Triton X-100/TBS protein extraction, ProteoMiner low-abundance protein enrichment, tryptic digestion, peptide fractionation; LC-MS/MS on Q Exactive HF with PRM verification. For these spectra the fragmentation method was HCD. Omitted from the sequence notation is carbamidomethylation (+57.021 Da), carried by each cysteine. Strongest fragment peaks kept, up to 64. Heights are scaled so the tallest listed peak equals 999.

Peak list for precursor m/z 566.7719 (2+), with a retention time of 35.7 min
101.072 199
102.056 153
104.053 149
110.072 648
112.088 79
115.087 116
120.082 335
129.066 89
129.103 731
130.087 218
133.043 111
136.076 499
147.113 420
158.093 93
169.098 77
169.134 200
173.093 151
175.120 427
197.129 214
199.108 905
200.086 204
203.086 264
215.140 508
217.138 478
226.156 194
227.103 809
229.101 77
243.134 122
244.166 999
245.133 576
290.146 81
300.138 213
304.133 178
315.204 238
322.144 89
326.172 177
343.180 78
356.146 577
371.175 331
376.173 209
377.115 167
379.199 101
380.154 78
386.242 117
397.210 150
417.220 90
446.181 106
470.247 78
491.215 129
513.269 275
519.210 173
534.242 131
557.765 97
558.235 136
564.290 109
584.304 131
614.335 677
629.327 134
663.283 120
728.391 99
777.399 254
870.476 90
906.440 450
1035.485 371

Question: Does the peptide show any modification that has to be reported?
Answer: No modification to report.

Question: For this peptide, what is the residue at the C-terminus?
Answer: The residue is lysine (K).

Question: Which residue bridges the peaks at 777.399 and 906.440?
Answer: The residue mass of glutamate (E) is 129.043, which matches the gap of 129.041.

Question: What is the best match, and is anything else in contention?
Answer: PEEYPMAAPK (0.99)

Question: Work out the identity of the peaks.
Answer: 244.17 y2 | 199.11 a2 | 227.10 b2 | 129.10 y1-H2O | 614.34 y6 | 356.15 b3 | 136.08 immonium Y | 906.44 y8 | 147.11 y1 | 1035.49 y9 | 371.18 int PMAA | 203.09 int MA | 777.40 y7 | 315.20 y3 | 130.09 y1-NH3 | 300.14 int PMA | 226.16 y2-H2O | 519.21 b4 | 102.06 immonium E | 104.05 immonium M | 491.22 a4 | 386.24 y4 | 557.77 parent-H2O++ | 169.10 int AP | 229.10 int PM

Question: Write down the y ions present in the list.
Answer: y1, y2, y3, y4, y6, y7, y8 and y9.

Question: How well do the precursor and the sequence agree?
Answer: m/z calculated: 566.7708. Resulting error: +1.9 ppm.

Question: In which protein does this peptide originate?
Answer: Ubiquitin-conjugating enzyme E2 N (UBE2N, P61088), residues 59 to 68.

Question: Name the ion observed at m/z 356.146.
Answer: The peak at m/z 356.146 comes from b3, that is, the first 3 residues (PEE), charge 1+.